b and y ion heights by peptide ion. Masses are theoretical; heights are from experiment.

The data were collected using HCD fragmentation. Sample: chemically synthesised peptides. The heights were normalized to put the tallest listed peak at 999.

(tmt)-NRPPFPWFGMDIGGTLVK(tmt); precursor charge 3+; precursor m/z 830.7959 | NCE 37
344.21[40] b1+
376.28[669] y1+
421.25[70] b5++
469.77[140] b6++
475.34[330] y2+
500.31[120] b2+
562.81[150] b7++
588.43[180] y3+
636.35[110] b8++
664.86[150] b9++
689.48[70] y4+
730.38[70] b10++
746.50[180] y5+
787.89[999] b11++
803.52[500] y6+
841.49[80] b5+
844.43[60] b12++
872.95[50] b13++
901.46[100] b14++
916.60[180] y7+
951.98[60] b15++
1031.63[80] y8+
1058.06[50] b17++
1124.62[30] b7+
1219.69[40] y10+

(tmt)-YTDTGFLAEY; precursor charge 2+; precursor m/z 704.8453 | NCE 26
182.08[90] y1+
311.12[50] y2+
382.16[40] y3+
495.24[10] y4+
609.31[40] b3+
710.36[20] b4+
767.38[280] b5+
914.45[999] b6+
1027.53[440] b7+
1098.57[410] b8+
1227.61[90] b9+

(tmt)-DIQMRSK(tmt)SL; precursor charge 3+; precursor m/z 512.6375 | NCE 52
132.10[60] y1+
219.13[30] y2+
345.20[999] b1+
437.24[20] b5++
458.28[330] b2+
539.82[30] y7++
576.39[40] y3+
586.34[230] b3+
596.36[10] y8++
663.42[50] y4+
717.38[50] b4+
960.51[10] b6+

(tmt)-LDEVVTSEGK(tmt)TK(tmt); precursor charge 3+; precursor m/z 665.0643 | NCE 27
343.25[340] b1+
376.28[150] y1+
417.79[90] y3++
446.31[999] y4++
458.28[579] b2+
477.32[160] y2+
510.83[110] y5++
554.34[180] y6++
587.32[230] b3+
604.87[260] y7++
654.40[380] y8++
686.39[190] b4+
703.93[370] y9++
758.93[270] b10++
768.46[659] y10++
785.46[120] b5+
809.46[150] b11++
825.97[420] y11++
886.51[50] b6+
891.60[60] y4+
1102.58[90] b8+

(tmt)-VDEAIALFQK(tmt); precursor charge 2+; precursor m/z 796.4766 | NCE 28
329.24[480] b1+
376.28[519] y1+
444.27[999] b2+
504.33[480] y2+
573.31[460] b3+
644.35[470] b4+
651.40[669] y3+
757.43[749] b5+
764.49[460] y4+
828.47[480] b6+
835.52[639] y5+
941.55[450] b7+
948.61[210] y6+
1019.65[250] y7+
1088.62[130] b8+
1148.69[360] y8+
1216.68[110] b9+
1263.71[230] y9+

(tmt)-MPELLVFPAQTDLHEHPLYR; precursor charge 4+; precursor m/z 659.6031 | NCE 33
175.12[62] y1+
361.21[83] b1+
451.27[21] y3+
476.24[21] y7++
526.27[291] y13+++
532.79[62] y8++
548.32[250] y4+
575.29[104] y14+++
587.31[229] b3+
590.30[42] y9++
640.82[62] y10++
685.38[187] y5+
700.39[749] b4+
704.85[125] y11++
740.37[187] y12++
788.90[999] y13++
813.47[749] b5+
862.43[312] y14++
911.97[83] y15++
912.54[395] b6+
951.48[104] y7+
1059.61[42] b7+
1064.56[62] y8+
1179.59[42] y9+
1280.64[42] y10+

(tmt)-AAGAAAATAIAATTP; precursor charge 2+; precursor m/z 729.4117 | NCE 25
116.07[55] y1+
217.12[166] y2+
318.17[28] y3+
500.30[999] b4+
571.34[361] b5+
642.38[55] b6+
713.41[111] b7+
814.46[83] b8+
885.50[305] b9+
998.58[222] b10+
1069.62[139] b11+
1140.66[222] b12+
1241.71[83] b13+

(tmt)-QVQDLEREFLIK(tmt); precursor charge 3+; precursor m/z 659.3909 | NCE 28
120.08[30] imm. F
358.23[80] b1+
376.28[180] y1+
457.30[50] b2+
489.36[90] y2+
517.83[220] y6++
549.81[130] b7++
582.35[10] y7++
585.36[20] b3+
602.44[70] y3+
614.33[100] b8++
638.89[999] y8++
687.86[50] b9++
696.41[20] y9++
700.38[380] b4+
744.41[50] b10++
749.51[40] y4+
760.44[40] y10++
800.95[60] b11++
809.97[70] y11++
813.47[20] b5+
878.55[40] y5+
942.51[40] b6+

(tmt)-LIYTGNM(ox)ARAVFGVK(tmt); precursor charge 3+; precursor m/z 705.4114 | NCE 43
343.25[999] b1+
376.28[549] y1+
456.34[480] b2+
475.34[100] y2+
503.32[30] y7++
532.37[300] y3+
538.84[140] y8++
619.40[190] b3+
679.43[270] y4+
720.45[80] b4+
777.47[100] b5+
778.50[100] y5+
849.54[90] y6+
891.51[110] b6+

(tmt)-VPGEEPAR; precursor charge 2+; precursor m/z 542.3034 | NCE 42
175.12[649] y1+
329.24[849] b1+
343.21[589] y3+
378.19[60] y7++
472.25[220] y4+
483.31[80] b3+
612.36[180] b4+
658.32[80] y6+
741.40[230] b5+
755.37[999] y7+
909.49[50] b7+